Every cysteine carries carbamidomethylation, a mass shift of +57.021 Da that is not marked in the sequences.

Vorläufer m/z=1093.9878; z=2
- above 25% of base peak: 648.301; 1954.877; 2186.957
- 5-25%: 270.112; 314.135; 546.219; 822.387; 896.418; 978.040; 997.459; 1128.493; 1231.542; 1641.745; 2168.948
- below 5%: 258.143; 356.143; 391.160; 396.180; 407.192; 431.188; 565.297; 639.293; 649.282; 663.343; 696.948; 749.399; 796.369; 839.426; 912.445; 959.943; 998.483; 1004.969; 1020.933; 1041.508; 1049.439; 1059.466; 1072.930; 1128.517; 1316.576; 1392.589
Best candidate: TMPTDPLDSTMTTFPGSMEK, probability 99%
Monoisotopic mass: 2185.9581 Da
Precursor error: +1.3 ppm
Source protein: Saxitoxin and tetrodotoxin-binding protein 1-like (LOC116064680, A0A8C9ZCQ8)
Neutral mass: 2185.961 Da
Residues whose order the peaks leave open: T1-M2, P3-T4, P6-D8, S9-T10, P15-S17, M18-K20
Fragment assignments: y3 = 407.192, y6 = 648.301, y8 = 896.418, y9 = 997.459, y10 = 1128.517, y12 = 1316.576, y15 = 1641.745, y18 = 1954.877, b4 = 431.188, b5 = 546.219, b10 = 1059.466, b13 = 1392.589, y2-18 = 258.143, p = 2186.957, PTD internal = 314.135, PTDPLD internal = 639.293

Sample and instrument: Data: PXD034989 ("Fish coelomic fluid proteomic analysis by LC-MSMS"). The proteins underwent trypsin digestion. What were the spectra measured on? timsTOF Pro.